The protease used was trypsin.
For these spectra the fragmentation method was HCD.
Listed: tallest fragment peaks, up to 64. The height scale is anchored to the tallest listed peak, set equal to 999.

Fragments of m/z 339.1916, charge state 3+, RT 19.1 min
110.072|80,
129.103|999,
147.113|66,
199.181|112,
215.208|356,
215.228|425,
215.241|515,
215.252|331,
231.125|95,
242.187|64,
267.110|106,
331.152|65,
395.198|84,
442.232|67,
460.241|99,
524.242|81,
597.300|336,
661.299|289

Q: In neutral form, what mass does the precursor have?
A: A neutral mass of 1014.553 Da follows from (m/z − 1.00728) × 3.

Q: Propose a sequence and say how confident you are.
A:
  LIKHEM[Oxidation]TK - 99%

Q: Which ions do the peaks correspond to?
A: 129.103: y1-H2O, 597.300: y5-CH4SO, 661.299: y5, 199.181: a2, 460.241: y4-CH4SO, 395.198: y3, 524.242: y4, 110.072: imm. H, 147.113: y1, 331.152: y5^2

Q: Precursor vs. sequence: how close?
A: Theoretical m/z 339.1917; mass error -0.2 ppm.

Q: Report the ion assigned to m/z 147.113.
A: Ion: y1. m/z: 147.113. Corresponds to the last residue (K), charge 1+.

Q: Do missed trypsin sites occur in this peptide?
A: It contains 1, located after K3.